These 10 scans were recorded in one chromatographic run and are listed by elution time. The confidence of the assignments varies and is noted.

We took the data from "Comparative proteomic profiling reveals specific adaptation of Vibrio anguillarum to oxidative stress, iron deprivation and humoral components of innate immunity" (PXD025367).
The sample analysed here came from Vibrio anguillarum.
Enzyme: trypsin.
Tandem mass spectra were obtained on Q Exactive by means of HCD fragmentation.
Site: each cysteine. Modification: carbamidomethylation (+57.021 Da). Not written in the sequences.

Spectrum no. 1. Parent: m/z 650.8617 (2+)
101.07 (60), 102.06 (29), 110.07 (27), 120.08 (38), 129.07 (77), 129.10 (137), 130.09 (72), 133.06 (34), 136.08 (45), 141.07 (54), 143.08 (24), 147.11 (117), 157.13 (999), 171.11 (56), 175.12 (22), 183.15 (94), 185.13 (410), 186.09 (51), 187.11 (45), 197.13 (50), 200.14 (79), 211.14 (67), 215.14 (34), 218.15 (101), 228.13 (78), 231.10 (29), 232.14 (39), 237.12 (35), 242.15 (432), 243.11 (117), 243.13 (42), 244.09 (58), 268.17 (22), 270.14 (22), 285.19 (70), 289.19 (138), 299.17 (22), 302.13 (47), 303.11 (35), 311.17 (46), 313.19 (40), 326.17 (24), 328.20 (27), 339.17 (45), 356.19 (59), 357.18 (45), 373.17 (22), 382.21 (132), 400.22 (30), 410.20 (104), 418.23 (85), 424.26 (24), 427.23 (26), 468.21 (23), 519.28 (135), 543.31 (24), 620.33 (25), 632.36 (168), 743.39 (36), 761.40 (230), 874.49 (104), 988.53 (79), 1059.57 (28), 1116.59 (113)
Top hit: ALGANLELTEAAK
Confidence: confident, 99%
Fragment assignments: GA-CO internal (101.07), E immonium (102.06), GA internal (129.07), y1-H2O (129.10), y1-NH3 (130.09), AA internal (143.08), y1 (147.11), a2 (157.13), LG internal (171.11), b2 (185.13), AN internal (186.09), LT-H2O internal (197.13), y2-H2O (200.14), LT internal (215.14), y2 (218.15), NL internal (228.13), TE internal (231.10), b3 (242.15), GAN internal (243.11), LE internal (243.13), a4 (285.19), y3 (289.19), ANL internal (299.17), TEA internal (302.13), b4 (313.19), NLE-H2O internal (339.17), LGAN internal (356.19), NLE internal (357.18), TEAA internal (373.17), y4-H2O (400.22), b5-NH3 (410.20), y4 (418.23), b5 (427.23), y5 (519.28), y6 (632.36), y7-H2O (743.39), y7 (761.40), y8 (874.49), y9 (988.53), y10 (1059.57), y11 (1116.59)

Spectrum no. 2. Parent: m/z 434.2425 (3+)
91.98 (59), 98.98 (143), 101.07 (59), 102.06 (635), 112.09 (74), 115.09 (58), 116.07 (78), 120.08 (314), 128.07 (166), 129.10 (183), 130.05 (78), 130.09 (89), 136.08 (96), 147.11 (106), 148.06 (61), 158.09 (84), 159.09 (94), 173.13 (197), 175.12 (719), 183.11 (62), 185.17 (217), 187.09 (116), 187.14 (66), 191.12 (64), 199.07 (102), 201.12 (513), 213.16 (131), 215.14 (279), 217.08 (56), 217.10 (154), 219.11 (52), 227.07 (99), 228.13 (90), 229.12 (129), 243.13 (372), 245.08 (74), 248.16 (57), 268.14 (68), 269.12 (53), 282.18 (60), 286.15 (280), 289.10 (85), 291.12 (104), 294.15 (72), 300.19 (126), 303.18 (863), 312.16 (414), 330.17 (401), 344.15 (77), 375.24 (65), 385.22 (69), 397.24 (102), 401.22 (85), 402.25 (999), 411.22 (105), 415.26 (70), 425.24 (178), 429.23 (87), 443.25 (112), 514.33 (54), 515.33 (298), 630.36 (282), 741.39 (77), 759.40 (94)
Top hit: LESLVEDLVQR
Confidence: confident, 99%
Fragment assignments: Q immonium (101.07), E immonium (102.06), R-NH3 immonium (112.09), y1-NH3 (158.09), SL-CO internal (173.13), y1 (175.12), SL-H2O internal (183.11), LV-CO internal (185.17), ES-H2O internal (199.07), SL internal (201.12), LV internal (213.16), a2 (215.14), ES internal (217.08), ED-H2O internal (227.07), VQ internal (228.13), VE internal (229.12), b2 (243.13), ED internal (245.08), SLV-H2O internal (282.18), y2-NH3 (286.15), SLV internal (300.19), y2 (303.18), b3-H2O (312.16), b3 (330.17), VED internal (344.15), y3-NH3 (385.22), y3 (402.25), a4 (415.26), b4-H2O (425.24), ESLV internal (429.23), b4 (443.25), y4 (515.33), y5 (630.36), y6-H2O (741.39), y6 (759.40)

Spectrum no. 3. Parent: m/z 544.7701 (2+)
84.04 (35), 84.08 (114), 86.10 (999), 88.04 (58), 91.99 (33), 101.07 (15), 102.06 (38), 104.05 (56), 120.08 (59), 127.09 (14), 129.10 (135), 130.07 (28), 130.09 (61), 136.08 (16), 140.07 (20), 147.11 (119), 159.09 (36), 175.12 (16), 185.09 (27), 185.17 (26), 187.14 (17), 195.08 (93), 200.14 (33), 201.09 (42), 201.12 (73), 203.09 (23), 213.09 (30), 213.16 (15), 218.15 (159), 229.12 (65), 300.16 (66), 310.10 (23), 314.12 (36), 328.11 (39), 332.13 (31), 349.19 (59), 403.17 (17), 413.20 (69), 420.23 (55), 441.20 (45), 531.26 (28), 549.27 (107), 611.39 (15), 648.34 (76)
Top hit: [-17.0265]-QTDLVEAMAK
Confidence: confident, 99%
Fragment assignments: a1 (84.04), K-NH3 immonium (84.08), L/I immonium (86.10), D immonium (88.04), Q immonium (101.07), E immonium (102.06), M immonium (104.05), y1-H2O (129.10), y1-NH3 (130.09), y1 (147.11), a2 (185.09), LV-CO internal (185.17), b2-H2O (195.08), y2-H2O (200.14), EA internal (201.09), y2-NH3 (201.12), AM internal (203.09), b2 (213.09), LV internal (213.16), y2 (218.15), DL internal (229.12), VEA internal (300.16), b3-H2O (310.10), EAM-H2O internal (314.12), b3 (328.11), EAM internal (332.13), y3 (349.19), EAMA internal (403.17), a4 (413.20), y4 (420.23), b4 (441.20), y5-H2O (531.26), y5 (549.27), y6 (648.34)

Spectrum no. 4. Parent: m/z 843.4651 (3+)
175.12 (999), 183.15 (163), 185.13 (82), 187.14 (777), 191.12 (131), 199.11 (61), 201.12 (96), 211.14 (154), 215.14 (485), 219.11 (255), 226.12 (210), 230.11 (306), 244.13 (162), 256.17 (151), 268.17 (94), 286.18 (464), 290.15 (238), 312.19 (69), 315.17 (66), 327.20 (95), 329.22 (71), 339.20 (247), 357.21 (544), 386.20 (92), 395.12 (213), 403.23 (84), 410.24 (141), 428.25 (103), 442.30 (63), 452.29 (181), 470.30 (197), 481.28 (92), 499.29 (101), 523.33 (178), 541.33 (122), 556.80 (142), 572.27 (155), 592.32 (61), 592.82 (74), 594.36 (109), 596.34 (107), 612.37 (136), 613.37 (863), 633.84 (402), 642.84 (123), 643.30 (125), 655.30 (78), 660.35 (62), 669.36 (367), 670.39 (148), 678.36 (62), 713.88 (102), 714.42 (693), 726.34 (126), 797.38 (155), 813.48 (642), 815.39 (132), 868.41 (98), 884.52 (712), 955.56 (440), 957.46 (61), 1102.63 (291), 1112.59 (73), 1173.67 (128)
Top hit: TIAAIAAGDKEAATAAFAAVTPILDR
Confidence: confident, 99%
Fragment assignments: y1 (175.12), PI-CO internal (183.15), IA internal (185.13), a2 (187.14), AF-CO internal (191.12), TP internal (199.11), VT internal (201.12), PI internal (211.14), b2 (215.14), AF internal (219.11), DK internal (244.13), IAA internal (256.17), b3-H2O (268.17), b3 (286.18), y2 (290.15), TPI internal (312.19), AATA internal (315.17), AAIA internal (327.20), a4 (329.22), b4-H2O (339.20), b4 (357.21), y3-NH3 (386.20), y3 (403.23), a5 (442.30), b5-H2O (452.29), b5 (470.30), y4-NH3 (499.29), b6-H2O (523.33), b6 (541.33), b12++ (556.80), b13++ (592.32), b13++ iso1 (592.82), b7-H2O (594.36), y5-NH3 (596.34), b7 (612.37), y5 (613.37), b14-H2O++ (633.84), b14++ (642.84), b15-H2O++ (669.36), b15++ (678.36), b16++ (713.88), y6 (714.42), y7 (813.48), y8 (884.52), y9 (955.56), y10 (1102.63), b12 (1112.59), y11 (1173.67)

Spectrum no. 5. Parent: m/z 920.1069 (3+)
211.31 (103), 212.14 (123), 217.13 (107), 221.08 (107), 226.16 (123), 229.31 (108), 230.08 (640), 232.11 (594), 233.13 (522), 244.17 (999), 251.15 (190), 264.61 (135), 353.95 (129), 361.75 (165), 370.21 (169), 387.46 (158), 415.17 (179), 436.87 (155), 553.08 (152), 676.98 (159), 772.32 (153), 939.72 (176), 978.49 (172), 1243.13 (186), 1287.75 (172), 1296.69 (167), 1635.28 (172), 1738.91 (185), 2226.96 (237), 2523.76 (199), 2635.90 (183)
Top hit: DNFLLHYNFPPYCVGETGFVGSPK
Confidence: tentative, 60%
Fragment assignments: y2-H2O (226.16), b2 (230.08), y2 (244.17), y4-H2O (370.21), HYN internal (415.17), y10 (978.49)

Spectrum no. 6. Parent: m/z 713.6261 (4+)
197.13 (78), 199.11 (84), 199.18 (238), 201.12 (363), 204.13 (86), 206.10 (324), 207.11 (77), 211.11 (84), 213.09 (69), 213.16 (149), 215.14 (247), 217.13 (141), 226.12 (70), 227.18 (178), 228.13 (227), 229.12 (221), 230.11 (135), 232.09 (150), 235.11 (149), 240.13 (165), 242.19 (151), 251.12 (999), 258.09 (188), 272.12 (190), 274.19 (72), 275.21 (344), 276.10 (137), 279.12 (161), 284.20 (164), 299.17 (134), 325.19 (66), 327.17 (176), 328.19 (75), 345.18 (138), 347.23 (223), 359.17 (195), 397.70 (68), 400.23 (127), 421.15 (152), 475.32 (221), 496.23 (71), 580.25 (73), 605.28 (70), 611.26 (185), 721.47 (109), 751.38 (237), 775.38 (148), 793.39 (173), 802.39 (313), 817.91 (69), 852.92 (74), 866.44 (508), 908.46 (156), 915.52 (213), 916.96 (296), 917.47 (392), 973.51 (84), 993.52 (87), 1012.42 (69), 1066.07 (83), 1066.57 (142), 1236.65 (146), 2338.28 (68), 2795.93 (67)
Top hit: MFSGSIVALITPFNHDGEVDFVSLKK
Confidence: fairly confident, 90%
Fragment assignments: SGS internal (232.09), a2 (251.12), y2 (275.21), b2 (279.12), IVA internal (284.20), SGSI internal (345.18), PFN internal (359.17), y4 (475.32), PFNH internal (496.23), b6-H2O (605.28), PFNHD internal (611.26), y6 (721.47), b8-H2O (775.38), b8 (793.39), y14++ (817.91), y15++ (866.44), y16++ (916.96), y16++ iso1 (917.47), y17++ (973.51), y11 (1236.65)

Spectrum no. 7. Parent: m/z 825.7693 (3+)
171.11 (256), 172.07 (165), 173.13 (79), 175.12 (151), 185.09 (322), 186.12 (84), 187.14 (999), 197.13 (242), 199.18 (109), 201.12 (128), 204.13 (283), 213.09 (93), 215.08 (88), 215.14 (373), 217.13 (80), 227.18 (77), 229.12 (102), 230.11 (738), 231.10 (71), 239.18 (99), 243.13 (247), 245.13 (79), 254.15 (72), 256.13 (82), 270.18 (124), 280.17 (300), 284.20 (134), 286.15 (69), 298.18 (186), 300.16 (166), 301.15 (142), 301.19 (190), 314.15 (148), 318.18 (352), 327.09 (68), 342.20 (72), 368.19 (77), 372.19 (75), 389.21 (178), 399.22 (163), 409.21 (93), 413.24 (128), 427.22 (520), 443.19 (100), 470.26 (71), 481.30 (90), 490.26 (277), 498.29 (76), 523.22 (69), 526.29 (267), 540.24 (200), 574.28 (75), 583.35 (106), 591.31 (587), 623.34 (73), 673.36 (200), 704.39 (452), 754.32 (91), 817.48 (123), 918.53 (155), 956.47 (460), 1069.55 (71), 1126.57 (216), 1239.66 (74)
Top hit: TLPSIEVFPVGNGDMTLITTANGK
Confidence: fairly confident, 90%
Fragment assignments: y2-H2O (186.12), a2 (187.14), b2-H2O (197.13), y2 (204.13), b2 (215.14), PVG internal (254.15), LPS-H2O internal (280.17), a3 (284.20), LPS internal (298.18), y3-NH3 (301.15), y3 (318.18), IEV internal (342.20), PVGN internal (368.19), y4-NH3 (372.19), y4 (389.21), b4 (399.22), PSIE internal (427.22), y5 (490.26), PSIEV internal (526.29), PVGNGD internal (540.24), y6-NH3 (574.28), y6 (591.31), b6-H2O (623.34), PSIEVF internal (673.36), y7 (704.39), y8 (817.48), y9 (918.53)

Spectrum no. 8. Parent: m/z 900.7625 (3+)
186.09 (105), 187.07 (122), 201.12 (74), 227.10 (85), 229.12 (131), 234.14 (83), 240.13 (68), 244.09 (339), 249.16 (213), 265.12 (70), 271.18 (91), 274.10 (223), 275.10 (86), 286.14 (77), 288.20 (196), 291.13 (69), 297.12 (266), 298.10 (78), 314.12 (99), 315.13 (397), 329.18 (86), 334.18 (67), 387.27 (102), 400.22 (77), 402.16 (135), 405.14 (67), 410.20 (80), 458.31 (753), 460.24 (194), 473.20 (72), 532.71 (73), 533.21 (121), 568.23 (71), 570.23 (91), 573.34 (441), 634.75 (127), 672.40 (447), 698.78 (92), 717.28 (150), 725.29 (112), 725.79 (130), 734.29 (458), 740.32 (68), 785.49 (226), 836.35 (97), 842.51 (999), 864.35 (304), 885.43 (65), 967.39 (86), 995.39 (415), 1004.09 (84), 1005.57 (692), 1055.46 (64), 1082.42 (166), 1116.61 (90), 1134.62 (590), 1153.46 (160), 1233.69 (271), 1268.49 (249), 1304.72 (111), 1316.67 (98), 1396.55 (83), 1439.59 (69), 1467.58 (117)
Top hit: DTDRDNFMSADQAVEYGLVDAVLR
Confidence: confident, 99%
Fragment assignments: AD internal (187.07), VE-CO internal (201.12), VE internal (229.12), DQ internal (244.09), y2-NH3 (271.18), SAD internal (274.10), VDA internal (286.14), y2 (288.20), ADQ internal (315.13), YGL internal (334.18), y3 (387.27), SADQ internal (402.16), MSAD internal (405.14), y4 (458.31), b9-H2O++ (532.71), b9-NH3++ (533.21), b10-H2O++ (568.23), y5 (573.34), b11++ (634.75), y6 (672.40), b12++ (698.78), b6 (717.28), b13-H2O++ (725.29), b13-NH3++ (725.79), b13++ (734.29), y7 (785.49), a7 (836.35), y8 (842.51), b7 (864.35), a8 (967.39), b8 (995.39), y9 (1005.57), b19-H2O++ (1055.46), b9 (1082.42), y10-H2O (1116.61), y10 (1134.62), b10 (1153.46), y11 (1233.69), b11 (1268.49), y12 (1304.72), b12 (1396.55), a13 (1439.59), b13 (1467.58)

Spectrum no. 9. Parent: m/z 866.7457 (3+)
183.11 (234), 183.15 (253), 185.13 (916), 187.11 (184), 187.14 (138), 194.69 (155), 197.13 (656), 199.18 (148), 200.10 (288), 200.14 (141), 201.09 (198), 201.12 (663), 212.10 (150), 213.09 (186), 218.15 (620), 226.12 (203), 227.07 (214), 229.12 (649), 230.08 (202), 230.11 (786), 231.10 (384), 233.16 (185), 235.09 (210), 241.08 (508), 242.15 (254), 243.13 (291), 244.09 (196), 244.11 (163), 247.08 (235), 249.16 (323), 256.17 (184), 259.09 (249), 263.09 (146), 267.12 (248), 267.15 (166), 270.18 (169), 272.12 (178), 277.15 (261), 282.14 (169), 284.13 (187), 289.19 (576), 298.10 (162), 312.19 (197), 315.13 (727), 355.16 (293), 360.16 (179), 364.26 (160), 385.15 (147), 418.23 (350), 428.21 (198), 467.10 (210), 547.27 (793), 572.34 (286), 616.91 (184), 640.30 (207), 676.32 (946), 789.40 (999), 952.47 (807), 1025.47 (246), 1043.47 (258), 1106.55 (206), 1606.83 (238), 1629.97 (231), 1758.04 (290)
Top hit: LAATEGWAQDLLDMMYLEEEAAK
Confidence: fairly confident, 90%
Fragment assignments: b2 (185.13), y2-H2O (200.14), y2-NH3 (201.12), y2 (218.15), b3 (256.17), EAA internal (272.12), y3 (289.19), AQD internal (315.13), LDM internal (360.16), y4 (418.23), AQDL internal (428.21), y5 (547.27), y6 (676.32), y7 (789.40), y8 (952.47), b10-H2O (1025.47), b10 (1043.47)

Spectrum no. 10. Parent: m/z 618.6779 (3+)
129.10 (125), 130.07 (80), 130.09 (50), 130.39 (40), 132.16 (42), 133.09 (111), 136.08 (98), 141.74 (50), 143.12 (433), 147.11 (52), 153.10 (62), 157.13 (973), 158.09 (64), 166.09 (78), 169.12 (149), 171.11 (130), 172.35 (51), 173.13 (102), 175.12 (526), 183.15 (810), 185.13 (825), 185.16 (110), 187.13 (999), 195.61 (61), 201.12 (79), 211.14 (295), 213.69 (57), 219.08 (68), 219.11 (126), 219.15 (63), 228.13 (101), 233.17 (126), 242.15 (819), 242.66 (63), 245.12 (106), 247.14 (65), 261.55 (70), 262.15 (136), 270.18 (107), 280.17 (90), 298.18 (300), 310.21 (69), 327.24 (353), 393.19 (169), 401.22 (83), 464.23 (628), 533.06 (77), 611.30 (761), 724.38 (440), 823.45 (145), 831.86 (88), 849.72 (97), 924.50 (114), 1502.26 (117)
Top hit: AIGIPISMFTVIFAMSR
Confidence: fairly confident, 90%
Fragment assignments: IG-CO internal (143.12), a2 (157.13), y1-NH3 (158.09), IG internal (171.11), IS-CO internal (173.13), y1 (175.12), IP-CO internal (183.15), b2 (185.13), IS internal (201.12), IP internal (211.14), SM internal (219.08), FA internal (219.11), b3 (242.15), y2-NH3 (245.12), y2 (262.15), PIS-H2O internal (280.17), PIS internal (298.18), y3 (393.19), y4 (464.23), y5 (611.30), y6 (724.38), y7 (823.45), y8 (924.50)